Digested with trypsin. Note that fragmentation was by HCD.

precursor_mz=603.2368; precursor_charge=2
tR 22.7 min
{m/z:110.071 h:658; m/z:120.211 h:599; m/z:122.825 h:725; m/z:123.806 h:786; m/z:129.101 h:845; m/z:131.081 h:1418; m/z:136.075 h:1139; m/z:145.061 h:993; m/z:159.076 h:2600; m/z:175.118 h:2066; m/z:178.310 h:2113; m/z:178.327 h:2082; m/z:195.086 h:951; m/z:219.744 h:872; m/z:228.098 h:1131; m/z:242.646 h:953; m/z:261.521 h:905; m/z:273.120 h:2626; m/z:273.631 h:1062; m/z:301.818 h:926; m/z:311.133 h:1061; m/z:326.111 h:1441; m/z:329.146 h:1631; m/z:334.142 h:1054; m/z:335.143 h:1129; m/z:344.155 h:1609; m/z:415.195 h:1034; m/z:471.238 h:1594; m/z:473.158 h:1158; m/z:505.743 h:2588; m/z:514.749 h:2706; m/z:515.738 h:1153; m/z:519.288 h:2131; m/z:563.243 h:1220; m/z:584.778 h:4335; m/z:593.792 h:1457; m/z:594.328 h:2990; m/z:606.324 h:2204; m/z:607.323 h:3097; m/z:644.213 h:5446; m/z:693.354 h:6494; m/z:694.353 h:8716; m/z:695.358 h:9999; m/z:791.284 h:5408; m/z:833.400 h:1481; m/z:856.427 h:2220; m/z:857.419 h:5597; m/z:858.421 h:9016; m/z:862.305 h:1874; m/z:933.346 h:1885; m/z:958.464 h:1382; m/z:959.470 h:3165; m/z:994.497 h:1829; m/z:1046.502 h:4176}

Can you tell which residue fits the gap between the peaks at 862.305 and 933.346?
For a gap of 71.041, the match is alanine (A), with residue mass 71.037.

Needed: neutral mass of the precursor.
Result 1204.459 Da; calc: (m/z − 1.00728) × 2.

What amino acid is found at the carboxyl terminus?
Arginine, written R.

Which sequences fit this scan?
SGQAAFGNM[+15.9949]C[+47.9847]R (prob. 90%)

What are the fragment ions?
y5+ 644.213; y6+ 791.284; b3+ 273.120; y1+ 175.118; y8+ 933.346; y7+ 862.305; b4+ 344.155; y2+ 326.111; b5+ 415.195; b2+ 145.061

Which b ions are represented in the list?
b2, b3, b4 and b5.

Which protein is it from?
60S ribosomal protein l2 (Rt10032_c10g4331, A0A511KLF9, Rhodotorula toruloides), residues 89 to 99 (not unique: other genes encoding it, 2).

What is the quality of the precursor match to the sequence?
Theory gives m/z 603.2373; the error is then -0.9 ppm.

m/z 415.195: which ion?
At m/z 415.195: b5+, corresponding to the first 5 residues (SGQAA), charge 1+.